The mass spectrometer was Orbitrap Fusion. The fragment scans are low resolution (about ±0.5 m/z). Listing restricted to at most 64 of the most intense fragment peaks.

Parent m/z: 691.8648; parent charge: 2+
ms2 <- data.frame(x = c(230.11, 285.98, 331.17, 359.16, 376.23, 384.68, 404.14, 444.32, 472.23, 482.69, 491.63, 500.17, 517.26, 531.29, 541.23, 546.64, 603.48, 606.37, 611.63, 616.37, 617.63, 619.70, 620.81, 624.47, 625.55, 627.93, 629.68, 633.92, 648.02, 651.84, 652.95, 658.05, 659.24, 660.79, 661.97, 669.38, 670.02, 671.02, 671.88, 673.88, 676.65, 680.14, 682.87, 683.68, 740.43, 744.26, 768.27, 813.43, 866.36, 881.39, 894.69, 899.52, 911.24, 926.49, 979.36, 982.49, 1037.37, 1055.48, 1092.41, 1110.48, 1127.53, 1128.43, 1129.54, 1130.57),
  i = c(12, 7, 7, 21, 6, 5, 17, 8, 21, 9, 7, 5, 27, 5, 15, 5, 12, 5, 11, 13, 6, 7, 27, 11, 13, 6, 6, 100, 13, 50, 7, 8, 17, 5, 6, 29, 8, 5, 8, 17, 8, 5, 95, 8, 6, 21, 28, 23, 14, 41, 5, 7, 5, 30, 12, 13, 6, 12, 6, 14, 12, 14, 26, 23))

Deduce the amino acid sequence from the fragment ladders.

The precursor m/z of 691.8648 at charge 2+ translates to a neutral mass of 1381.715 Da.

From the C-terminus, the y series, with water plus one proton (19.018) as its origin:
y? 404.14: +385.12 = a gap (residues unknown)
y? 517.26: +113.12 = L/I
y? 616.37: +99.11 = V
y? 744.26: +127.89 = Q
y? 911.24: +166.98 = a gap (residues unknown)
MH+ exceeds the last y ion by 471.48, corresponding to a gap (could be E + L/I, or N + Q, after taking off the terminal +229.16, in either order)

b ions in order from the N-terminus, measured from a proton (1.007):
b1 359.16: +358.15 = E with the terminal +229.16
b2 472.23: +113.07 = L/I
b? 866.36: +394.13 = a gap (residues unknown)
b? 979.36: +113.00 = L/I
The whole peptide (MH+ - H2O) lies 385.35 above the last b ion, matching a gap (residues unknown)

So far the sequence reads [TMT6plex]-EL{166.98}QVL{385.12}, with masses in place of the unread parts. Mass does not tell L from I, so L stands for either.

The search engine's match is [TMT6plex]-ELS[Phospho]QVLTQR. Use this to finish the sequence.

The gap of 166.98 is S[Phospho], calculated 166.998.
The gap of 385.12 is TQR, calculated 385.207.
The whole peptide comes to 1381.717 Da, against 1381.715 measured.

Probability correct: 99%
Ion assignments: 331.17 (a1), 359.16 (b1), 404.14 (y3), 444.32 (a2), 472.23 (b2), 500.17 (y4-NH3), 517.26 (y4), 541.23 (b3-H3PO4), 616.37 (y5), 669.38 (b4-H3PO4), 682.87 (precursor-H2O^2+), 744.26 (y6), 813.43 (y7-H3PO4), 866.36 (b5), 881.39 (b6-H3PO4), 911.24 (y7), 926.49 (y8-H3PO4), 979.36 (b6), 982.49 (b7-H3PO4)